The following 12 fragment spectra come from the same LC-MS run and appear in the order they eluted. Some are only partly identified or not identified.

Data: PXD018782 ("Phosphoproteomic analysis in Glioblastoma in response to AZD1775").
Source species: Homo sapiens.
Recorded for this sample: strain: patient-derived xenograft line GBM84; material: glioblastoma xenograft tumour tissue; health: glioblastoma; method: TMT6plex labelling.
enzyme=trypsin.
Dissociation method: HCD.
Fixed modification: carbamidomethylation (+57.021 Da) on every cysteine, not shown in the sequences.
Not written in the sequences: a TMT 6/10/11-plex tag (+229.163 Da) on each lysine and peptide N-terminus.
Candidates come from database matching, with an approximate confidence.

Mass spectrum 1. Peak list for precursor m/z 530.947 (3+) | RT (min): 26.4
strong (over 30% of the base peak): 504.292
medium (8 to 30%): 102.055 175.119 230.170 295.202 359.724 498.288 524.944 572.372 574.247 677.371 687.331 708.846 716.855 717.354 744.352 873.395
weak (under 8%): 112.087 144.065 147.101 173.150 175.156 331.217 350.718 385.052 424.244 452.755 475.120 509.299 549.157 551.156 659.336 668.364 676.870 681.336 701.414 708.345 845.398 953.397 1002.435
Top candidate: TY(ph)LGEEGKR (99%)
Theoretical neutral mass: 1589.8220 Da | Protein match: N-terminal Xaa-Pro-Lys N-methyltransferase 1 (NTMT1, Q9BV86)
What each peak is: y1+ at 175.119, y3++ at 295.202, y4++ at 359.724, y5++ at 424.244, y6++ at 452.755, y7++ at 509.299, b1+ at 331.217, b2+ at 574.247, b3+ at 687.331, b4+ at 744.352, b5+ at 873.395, b6+ at 1002.435, y3-NH3+ at 572.372, y4-NH3+ at 701.414, y4-H2O++ at 350.718, a3+ at 659.336, a5+ at 845.398, prec-H3PO4+++ at 498.288, prec-H2O+++ at 524.944, E immonium at 102.055, R-NH3 immonium at 112.087, whole tag at 230.170

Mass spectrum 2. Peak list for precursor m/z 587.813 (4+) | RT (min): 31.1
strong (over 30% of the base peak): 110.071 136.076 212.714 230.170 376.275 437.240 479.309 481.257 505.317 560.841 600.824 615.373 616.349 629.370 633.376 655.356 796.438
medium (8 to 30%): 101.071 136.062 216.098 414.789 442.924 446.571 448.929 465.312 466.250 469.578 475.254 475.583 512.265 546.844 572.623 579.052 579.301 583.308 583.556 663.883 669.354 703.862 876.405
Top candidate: KLQEYHS(ph)QYQEK (60%); else KLQEY(ph)HSQYQEK (25%); else KLQEYHSQY(ph)QEK (10%)
The site of the modification is ambiguous.
Protein match: Phosphatidylinositol 3-kinase regulatory subunit gamma (PIK3R3, Q92569)
What each peak is under the best match: y1+ at 376.275, y2+ at 505.317, y3+ at 633.376, y4+ at 796.438, b3++ at 414.789, b4++ at 479.309, b5++ at 560.841, b6++ at 629.370, b7+++ at 475.583, b9+++ at 572.623, y3-NH3+ at 616.349, b7-H3PO4++ at 663.883, b7-H2O++ at 703.862, prec-H2O++++ at 583.308, prec-NH3++++ at 583.556, Q immonium at 101.071, H immonium at 110.071, Y immonium at 136.076, whole tag at 230.170

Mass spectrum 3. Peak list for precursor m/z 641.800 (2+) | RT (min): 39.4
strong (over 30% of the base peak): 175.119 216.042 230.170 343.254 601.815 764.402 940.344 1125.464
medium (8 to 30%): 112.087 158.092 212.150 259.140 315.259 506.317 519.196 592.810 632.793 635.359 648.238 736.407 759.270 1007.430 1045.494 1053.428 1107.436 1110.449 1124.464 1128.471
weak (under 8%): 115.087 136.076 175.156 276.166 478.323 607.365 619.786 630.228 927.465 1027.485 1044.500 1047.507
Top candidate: LYEEY(ph)TR (99%)
Theoretical neutral mass: 1281.5845 Da
What each peak is: y1+ at 175.119, y2+ at 276.166, y3+ at 519.196, y4+ at 648.238, y6+ at 940.344, b1+ at 343.254, b2+ at 506.317, b3+ at 635.359, b4+ at 764.402, b5+ at 1007.430, y1-NH3+ at 158.092, y2-NH3+ at 259.140, y4-H2O+ at 630.228, y5-H2O+ at 759.270, a1+ at 315.259, a2+ at 478.323, a3+ at 607.365, a4+ at 736.407, prec-H3PO4++ at 592.810, prec-H2O++ at 632.793, R-NH3 immonium at 112.087, Y immonium at 136.076, Y(ph) immonium at 216.042, whole tag at 230.170

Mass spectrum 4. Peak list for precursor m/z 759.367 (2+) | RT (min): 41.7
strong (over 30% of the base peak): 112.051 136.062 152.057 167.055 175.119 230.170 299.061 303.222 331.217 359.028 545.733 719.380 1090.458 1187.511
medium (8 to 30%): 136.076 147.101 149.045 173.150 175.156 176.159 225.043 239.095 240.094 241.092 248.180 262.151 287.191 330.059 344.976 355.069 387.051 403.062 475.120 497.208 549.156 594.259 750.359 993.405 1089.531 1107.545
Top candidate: TPPPYSVY(ph)ER (45%); else TPPPY(ph)SVYER (45%)
The site of the modification is ambiguous.
Protein match: Dedicator of cytokinesis protein 4 (DOCK4, Q8N1I0)
What each peak is under the best match: y1+ at 175.119, y7+ at 993.405, y7++ at 497.208, y8+ at 1090.458, y8++ at 545.733, y9+ at 1187.511, y9++ at 594.259, b1+ at 331.217, a1+ at 303.222, prec-H2O++ at 750.359, Y immonium at 136.076, whole tag at 230.170

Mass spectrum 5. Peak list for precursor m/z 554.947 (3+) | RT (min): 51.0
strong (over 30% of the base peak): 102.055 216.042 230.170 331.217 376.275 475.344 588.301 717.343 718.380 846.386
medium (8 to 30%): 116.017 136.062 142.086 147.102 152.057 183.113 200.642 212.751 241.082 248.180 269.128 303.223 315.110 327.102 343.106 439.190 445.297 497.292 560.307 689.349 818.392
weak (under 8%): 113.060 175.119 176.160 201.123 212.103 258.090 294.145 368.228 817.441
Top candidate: TPCEEVY(ph)VK (99%)
Theoretical neutral mass: 1661.8142 Da | Protein match: Filamin-C (FLNC, Q14315)
What each peak is: y1+ at 376.275, y2+ at 475.344, y3+ at 718.380, y4+ at 817.441, b1+ at 331.217, b3+ at 588.301, b4+ at 717.343, b5+ at 846.386, a1+ at 303.223, a3+ at 560.307, a4+ at 689.349, a5+ at 818.392, int. PC at 258.090, int. VY(ph)-CO at 315.110, int. VY(ph) at 343.106, E immonium at 102.055, Y(ph) immonium at 216.042, whole tag at 230.170

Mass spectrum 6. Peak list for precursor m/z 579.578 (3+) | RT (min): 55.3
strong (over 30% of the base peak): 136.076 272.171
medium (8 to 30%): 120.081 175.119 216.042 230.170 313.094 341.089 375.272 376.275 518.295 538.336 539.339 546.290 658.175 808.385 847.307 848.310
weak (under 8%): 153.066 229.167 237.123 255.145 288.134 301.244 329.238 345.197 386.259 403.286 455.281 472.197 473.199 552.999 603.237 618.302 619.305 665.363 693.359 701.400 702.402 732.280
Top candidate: VGCFDPY(ph)SDDPR (95%); else VGCFDPYS(ph)DDPR (5%)
The site of the modification is ambiguous.
Theoretical neutral mass: 1735.7116 Da | Protein match: Lethal(2) giant larvae protein homolog 1 (LLGL1, Q15334)
What each peak is under the best match: y1+ at 175.119, y2+ at 272.171, b1+ at 329.238, b2+ at 386.259, b3+ at 546.290, b4+ at 693.359, b5+ at 808.385, y2-NH3+ at 255.145, a1+ at 301.244, a3+ at 518.295, a4+ at 665.363, int. PY(ph)-CO at 313.094, int. PY(ph) at 341.089, int. PY(ph)SDD at 658.175, F immonium at 120.081, Y immonium at 136.076, Y(ph) immonium at 216.042, whole tag at 230.170

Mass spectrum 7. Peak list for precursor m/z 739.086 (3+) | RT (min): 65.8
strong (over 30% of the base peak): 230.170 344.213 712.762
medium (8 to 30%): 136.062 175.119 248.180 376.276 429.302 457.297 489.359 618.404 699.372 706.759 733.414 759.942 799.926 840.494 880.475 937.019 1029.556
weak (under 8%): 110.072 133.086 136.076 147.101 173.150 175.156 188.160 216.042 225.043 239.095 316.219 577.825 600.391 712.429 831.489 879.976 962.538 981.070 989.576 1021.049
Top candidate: NLPY(ph)KVTQDELK (99%)
Theoretical neutral mass: 2214.2270 Da | Protein match: Nucleolin (NCL, P19338)
What each peak is: y1+ at 376.276, y2+ at 489.359, y3+ at 618.404, y6+ at 962.538, y10++ at 879.976, b1+ at 344.213, b2+ at 457.297, b5++ at 577.825, y3-H2O+ at 600.391, a1+ at 316.219, a2+ at 429.302, prec-NH3+++ at 733.414, Y immonium at 136.076, Y(ph) immonium at 216.042, whole tag at 230.170

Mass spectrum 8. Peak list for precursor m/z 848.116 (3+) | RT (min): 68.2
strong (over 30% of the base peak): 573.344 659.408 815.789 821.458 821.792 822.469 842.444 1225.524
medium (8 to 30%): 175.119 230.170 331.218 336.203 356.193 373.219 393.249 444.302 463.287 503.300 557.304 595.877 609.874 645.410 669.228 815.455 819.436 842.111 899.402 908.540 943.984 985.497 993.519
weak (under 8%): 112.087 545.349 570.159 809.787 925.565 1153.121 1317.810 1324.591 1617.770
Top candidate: TLEPVRPPVVPNDY(ph)VPSPTR (99%)
Theoretical neutral mass: 2541.3195 Da | Protein match: Abl interactor 2 (ABI2, Q9NYB9)
What each peak is: y1+ at 175.119, y3+ at 373.219, y5+ at 557.304, y7+ at 899.402, y10+ at 1225.524, y11+ at 1324.591, y14+ at 1617.770, y17++ at 985.497, b1+ at 331.218, b2+ at 444.302, b3+ at 573.344, b6+ at 925.565, b6++ at 463.287, b9++ at 609.874, b10+ at 1317.810, b10++ at 659.408, b13++ at 822.469, b14++ at 943.984, b15++ at 993.519, y3-NH3+ at 356.193, b6-NH3+ at 908.540, b7-NH3++ at 503.300, a3+ at 545.349, prec-H3PO4+++ at 815.455, prec-H2O+++ at 842.111, prec-NH3+++ at 842.444, int. PPVV at 393.249, int. PNDY(ph) at 570.159, int. PNDY(ph)V at 669.228, R-NH3 immonium at 112.087, whole tag at 230.170

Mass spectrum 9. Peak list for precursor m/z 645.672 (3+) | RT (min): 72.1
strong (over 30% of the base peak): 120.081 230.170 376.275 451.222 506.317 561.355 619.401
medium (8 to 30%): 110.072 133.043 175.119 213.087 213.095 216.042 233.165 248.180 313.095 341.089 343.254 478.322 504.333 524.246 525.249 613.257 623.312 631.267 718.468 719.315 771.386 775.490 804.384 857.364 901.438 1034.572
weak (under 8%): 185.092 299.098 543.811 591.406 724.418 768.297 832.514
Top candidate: LYIVGGSDPY(ph)GQK (99%)
Theoretical neutral mass: 1933.9956 Da | Protein match: Influenza virus NS1A-binding protein (IVNS1ABP, Q9Y6Y0)
What each peak is: y1+ at 376.275, y2+ at 504.333, y3+ at 561.355, y4+ at 804.384, y5+ at 901.438, y5++ at 451.222, b1+ at 343.254, b2+ at 506.317, b3+ at 619.401, b4+ at 718.468, b5+ at 775.490, b6+ at 832.514, b8+ at 1034.572, a2+ at 478.322, a3+ at 591.406, int. DP-CO at 185.092, int. DP at 213.087, int. PY(ph)-CO at 313.095, int. PY(ph) at 341.089, Y(ph) immonium at 216.042, whole tag at 230.170

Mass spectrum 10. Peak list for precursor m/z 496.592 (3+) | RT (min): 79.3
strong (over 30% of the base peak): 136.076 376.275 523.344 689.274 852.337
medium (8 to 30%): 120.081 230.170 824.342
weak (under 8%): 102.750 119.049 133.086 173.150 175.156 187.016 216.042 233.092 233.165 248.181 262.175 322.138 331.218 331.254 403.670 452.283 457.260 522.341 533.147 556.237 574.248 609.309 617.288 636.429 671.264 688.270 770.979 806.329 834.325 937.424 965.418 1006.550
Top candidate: TY(ph)DYLFK (99%)
Theoretical neutral mass: 1486.7515 Da
What each peak is: y1+ at 376.275, y2+ at 523.344, y2++ at 262.175, y3+ at 636.429, b1+ at 331.218, b2+ at 574.248, b3+ at 689.274, b4+ at 852.337, b5+ at 965.418, b2-H2O+ at 556.237, b3-H2O+ at 671.264, b4-H2O+ at 834.325, a4+ at 824.342, a5+ at 937.424, F immonium at 120.081, Y immonium at 136.076, Y(ph) immonium at 216.042, whole tag at 230.170

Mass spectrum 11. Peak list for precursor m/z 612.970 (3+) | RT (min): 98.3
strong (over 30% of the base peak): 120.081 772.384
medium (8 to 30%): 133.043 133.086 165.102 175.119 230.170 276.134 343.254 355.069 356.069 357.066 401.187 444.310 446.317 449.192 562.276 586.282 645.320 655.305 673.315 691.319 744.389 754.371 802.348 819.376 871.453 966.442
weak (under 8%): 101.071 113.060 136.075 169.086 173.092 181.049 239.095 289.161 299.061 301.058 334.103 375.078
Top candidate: LY(ph)SVVFQEICNR (99%)
Theoretical neutral mass: 1835.8844 Da | Protein match: Pseudouridine-5'-phosphatase (PUDP, Q08623)
What each peak is: y1+ at 175.119, y2+ at 289.161, y3+ at 449.192, y4+ at 562.276, y5+ at 691.319, y6+ at 819.376, y7+ at 966.442, b1+ at 343.254, b2+ at 586.282, b3+ at 673.315, b4+ at 772.384, b5+ at 871.453, y6-NH3+ at 802.348, y6-H2O++ at 401.187, b3-H2O+ at 655.305, b4-H2O+ at 754.371, a3+ at 645.320, a4+ at 744.389, int. FQ at 276.134, Q immonium at 101.071, F immonium at 120.081, C(cam) immonium at 133.043, Y immonium at 136.075, whole tag at 230.170

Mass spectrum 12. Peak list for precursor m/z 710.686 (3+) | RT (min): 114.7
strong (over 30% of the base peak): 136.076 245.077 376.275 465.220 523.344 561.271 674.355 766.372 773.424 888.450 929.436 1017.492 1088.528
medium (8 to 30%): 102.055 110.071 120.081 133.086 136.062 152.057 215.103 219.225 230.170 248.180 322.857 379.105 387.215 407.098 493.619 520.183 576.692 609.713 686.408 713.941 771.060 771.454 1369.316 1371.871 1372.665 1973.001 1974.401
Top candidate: DTDIVDEAIYY(ph)FK (95%)
Theoretical neutral mass: 2129.0375 Da | Protein match: Actin-related protein 2/3 complex subunit 3 (ARPC3, O15145)
What each peak is: y1+ at 376.275, y2+ at 523.344, y3+ at 766.372, y4+ at 929.436, y4++ at 465.220, b3+ at 561.271, b4+ at 674.355, b5+ at 773.424, b6+ at 888.450, b7+ at 1017.492, b8+ at 1088.528, int. VD at 215.103, int. DE at 245.077, int. YY(ph)-CO at 379.105, int. YY(ph) at 407.098, int. IYY(ph) at 520.183, E immonium at 102.055, F immonium at 120.081, Y immonium at 136.076, whole tag at 230.170